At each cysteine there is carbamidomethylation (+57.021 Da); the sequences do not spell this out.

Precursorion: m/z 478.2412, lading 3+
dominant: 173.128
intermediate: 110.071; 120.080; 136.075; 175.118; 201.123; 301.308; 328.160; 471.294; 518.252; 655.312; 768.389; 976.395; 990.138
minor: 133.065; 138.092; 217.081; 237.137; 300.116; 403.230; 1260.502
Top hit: SLTSEFIHDIDR
Reliability: very strong
Elemental formula: C62H97N17O22
Mass error: +1.6 ppm
Backbone bonds with an ion: 6 of 11
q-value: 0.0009
Termini: one end was not made by the enzyme
Fragment ions:
m/z 110.071: immonium H
m/z 120.080: immonium F
m/z 173.128: a(2)
m/z 175.118: y(1)
m/z 201.123: b(2)
m/z 217.081: int. SE
m/z 328.160: y(5)++
m/z 403.230: y(3)
m/z 518.252: b(5)
m/z 655.312: y(5)
m/z 768.389: y(6)

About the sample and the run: The specimen is from Homo sapiens. Proteolytic enzyme: trypsin. Ions fragmented via HCD.